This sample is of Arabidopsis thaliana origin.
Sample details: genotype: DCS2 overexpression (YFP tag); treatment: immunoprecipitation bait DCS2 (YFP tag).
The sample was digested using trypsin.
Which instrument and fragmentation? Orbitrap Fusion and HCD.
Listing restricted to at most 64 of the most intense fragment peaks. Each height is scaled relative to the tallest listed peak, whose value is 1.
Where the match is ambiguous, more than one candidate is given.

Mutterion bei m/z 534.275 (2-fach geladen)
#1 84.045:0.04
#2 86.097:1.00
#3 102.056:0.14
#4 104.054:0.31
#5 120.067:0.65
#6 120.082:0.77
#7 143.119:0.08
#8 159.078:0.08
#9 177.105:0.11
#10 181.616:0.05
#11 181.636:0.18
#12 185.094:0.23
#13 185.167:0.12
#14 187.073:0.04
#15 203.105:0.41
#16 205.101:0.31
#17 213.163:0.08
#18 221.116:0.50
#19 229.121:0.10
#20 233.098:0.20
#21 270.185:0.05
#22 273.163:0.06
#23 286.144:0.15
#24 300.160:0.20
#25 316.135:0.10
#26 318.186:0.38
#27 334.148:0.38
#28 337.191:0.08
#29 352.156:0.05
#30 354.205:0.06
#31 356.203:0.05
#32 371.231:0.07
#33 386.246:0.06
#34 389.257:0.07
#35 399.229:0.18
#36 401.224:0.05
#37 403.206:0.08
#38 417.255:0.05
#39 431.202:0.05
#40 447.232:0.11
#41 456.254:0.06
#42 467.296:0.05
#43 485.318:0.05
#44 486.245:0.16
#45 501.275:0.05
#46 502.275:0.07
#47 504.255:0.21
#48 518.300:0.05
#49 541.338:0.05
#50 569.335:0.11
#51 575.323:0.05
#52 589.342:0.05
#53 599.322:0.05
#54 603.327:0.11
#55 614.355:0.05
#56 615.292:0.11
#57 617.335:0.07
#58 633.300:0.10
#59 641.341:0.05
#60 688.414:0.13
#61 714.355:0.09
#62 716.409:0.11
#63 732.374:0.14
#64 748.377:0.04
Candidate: FGIVEGLMTT (confidence 99%)
Mods: none; Formula: C48H78N10O15S; Monoisotopic mass: 1066.5369 Da; Matched intensity: 77%; Cleavages seen: 7 of 9; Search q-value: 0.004; Residues whose order the peaks leave open: F1-G2, E5-G6
Peak annotations:
immonium E-H2O: 84.045
immonium L/I: 86.097
y1-H2O: 102.056
immonium M: 104.054
y1: 120.067
immonium F: 120.082
int(EG-CO): 159.078
a2: 177.105
int(IV-CO): 185.167
int(EG): 187.073
y2-H2O: 203.105
b2: 205.101
int(IV): 213.163
y2: 221.116
int(VE): 229.121
int(MT): 233.098
int(GIV): 270.185
int(VEG): 286.144
int(EGL): 300.160
b3: 318.186
y3-H2O: 334.148
y3: 352.156
a4: 389.257
int(GIVE): 399.229
int(GLMT): 403.206
b4: 417.255
int(EGLM): 431.202
y4-H2O: 447.232
y5-H2O: 504.255
a6: 575.323
b6: 603.327
y6-H2O: 633.300
a7: 688.414
b7: 716.409
y7-H2O: 732.374